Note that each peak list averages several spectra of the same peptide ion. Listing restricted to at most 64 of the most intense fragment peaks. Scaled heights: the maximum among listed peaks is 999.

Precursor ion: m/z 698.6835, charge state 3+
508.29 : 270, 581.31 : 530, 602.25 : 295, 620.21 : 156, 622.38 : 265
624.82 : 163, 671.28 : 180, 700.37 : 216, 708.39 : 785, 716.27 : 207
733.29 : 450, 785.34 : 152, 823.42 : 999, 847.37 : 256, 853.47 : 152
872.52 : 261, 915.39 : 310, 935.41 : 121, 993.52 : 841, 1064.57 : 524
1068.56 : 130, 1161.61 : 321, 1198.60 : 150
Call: LC[+57.0215]AQEMLSPAGLDSLYGLR (very high, 99%)
Elemental formula: C90H148N24O29S2 | Theoretical neutral mass: 2093.0285 Da | Backbone bonds with an ion: 9 of 18
Labelled peaks:
508.29 : 270 y4, 581.31 : 530 y11++, 602.25 : 295 b5, 620.21 : 156 none, 622.38 : 265 none
624.82 : 163 y12++, 671.28 : 180 none, 700.37 : 216 none, 708.39 : 785 y6, 716.27 : 207 b6-NH3
733.29 : 450 b6, 785.34 : 152 none, 823.42 : 999 y7, 847.37 : 256 none, 853.47 : 152 none
872.52 : 261 none, 915.39 : 310 b8-H2O, 935.41 : 121 none, 993.52 : 841 y9, 1064.57 : 524 y10
1068.56 : 130 none, 1161.61 : 321 y11, 1198.60 : 150 none

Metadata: The sample was taken from Zea mays. Tandem mass spectra were obtained by CID.